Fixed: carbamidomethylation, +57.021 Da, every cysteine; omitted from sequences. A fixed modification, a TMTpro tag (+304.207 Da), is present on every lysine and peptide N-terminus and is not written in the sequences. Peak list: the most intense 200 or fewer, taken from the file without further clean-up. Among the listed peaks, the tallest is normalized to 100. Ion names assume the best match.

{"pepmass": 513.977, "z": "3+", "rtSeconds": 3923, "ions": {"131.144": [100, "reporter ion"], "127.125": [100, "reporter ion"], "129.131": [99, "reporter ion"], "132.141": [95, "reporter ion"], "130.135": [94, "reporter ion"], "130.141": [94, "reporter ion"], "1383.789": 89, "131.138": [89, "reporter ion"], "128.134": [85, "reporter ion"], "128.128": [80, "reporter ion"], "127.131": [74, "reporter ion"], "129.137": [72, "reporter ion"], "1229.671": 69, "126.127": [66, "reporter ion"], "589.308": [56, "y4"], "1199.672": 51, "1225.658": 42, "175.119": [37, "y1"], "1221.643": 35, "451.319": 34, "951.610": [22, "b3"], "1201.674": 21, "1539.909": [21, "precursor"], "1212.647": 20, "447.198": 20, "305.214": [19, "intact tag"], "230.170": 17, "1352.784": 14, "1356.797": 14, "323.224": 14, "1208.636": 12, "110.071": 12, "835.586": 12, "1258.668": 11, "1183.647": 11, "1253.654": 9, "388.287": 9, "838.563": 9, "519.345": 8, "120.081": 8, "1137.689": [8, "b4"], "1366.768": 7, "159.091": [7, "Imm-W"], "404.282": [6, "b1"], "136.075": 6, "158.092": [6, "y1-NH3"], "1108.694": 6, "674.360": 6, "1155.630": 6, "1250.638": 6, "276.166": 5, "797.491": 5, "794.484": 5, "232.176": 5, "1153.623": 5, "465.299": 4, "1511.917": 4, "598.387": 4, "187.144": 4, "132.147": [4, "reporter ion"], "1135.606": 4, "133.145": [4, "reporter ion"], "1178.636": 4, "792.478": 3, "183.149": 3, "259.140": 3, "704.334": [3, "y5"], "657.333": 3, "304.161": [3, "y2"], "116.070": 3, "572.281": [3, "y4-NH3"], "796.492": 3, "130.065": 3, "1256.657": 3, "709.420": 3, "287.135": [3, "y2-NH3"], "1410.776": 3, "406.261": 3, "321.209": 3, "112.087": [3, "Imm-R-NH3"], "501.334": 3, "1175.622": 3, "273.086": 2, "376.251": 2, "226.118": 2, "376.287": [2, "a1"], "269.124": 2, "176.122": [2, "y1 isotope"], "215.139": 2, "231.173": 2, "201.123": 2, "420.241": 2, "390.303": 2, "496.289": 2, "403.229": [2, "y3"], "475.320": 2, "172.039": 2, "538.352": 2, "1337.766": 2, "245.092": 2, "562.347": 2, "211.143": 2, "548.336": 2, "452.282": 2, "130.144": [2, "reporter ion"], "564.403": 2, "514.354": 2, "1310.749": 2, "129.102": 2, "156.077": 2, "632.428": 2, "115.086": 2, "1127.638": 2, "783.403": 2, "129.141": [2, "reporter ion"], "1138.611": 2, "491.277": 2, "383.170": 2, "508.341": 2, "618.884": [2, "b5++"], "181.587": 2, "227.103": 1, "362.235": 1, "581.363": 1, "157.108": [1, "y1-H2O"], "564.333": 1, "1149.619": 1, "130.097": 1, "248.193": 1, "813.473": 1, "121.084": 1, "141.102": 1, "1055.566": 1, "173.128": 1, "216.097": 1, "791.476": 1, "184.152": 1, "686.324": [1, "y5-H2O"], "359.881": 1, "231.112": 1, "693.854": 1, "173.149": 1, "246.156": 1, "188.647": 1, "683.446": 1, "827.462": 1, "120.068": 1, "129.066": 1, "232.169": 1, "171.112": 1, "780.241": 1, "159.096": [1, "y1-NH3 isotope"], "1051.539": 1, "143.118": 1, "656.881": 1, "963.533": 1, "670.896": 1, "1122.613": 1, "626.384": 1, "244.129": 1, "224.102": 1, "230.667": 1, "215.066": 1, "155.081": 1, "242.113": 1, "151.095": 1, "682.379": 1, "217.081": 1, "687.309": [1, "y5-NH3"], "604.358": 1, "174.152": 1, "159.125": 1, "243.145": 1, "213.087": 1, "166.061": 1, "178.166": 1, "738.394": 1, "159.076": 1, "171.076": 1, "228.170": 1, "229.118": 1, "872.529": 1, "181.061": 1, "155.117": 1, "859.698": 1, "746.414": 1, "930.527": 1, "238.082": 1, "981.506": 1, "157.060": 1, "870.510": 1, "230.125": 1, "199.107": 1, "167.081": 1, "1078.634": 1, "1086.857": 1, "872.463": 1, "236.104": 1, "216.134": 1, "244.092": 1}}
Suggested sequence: VKDWVER (very strong, 99%)
Modified residues: only the fixed ones
Cleavages seen: 6 of 6
Protein match: Acetyl-CoA carboxylase 1 (Acaca, Q5SWU9)
Location: 877-883
Species: Mus musculus
Residues whose order the peaks leave open: none

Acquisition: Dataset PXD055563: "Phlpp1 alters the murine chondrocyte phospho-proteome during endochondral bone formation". Organism: Mus musculus. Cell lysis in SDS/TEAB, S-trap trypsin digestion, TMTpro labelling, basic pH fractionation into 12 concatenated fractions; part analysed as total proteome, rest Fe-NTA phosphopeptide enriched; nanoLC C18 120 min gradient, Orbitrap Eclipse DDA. Sample conditions: material: chondrocytes; extract: total protein (unenriched); fraction: 10. Proteolytic enzyme: trypsin.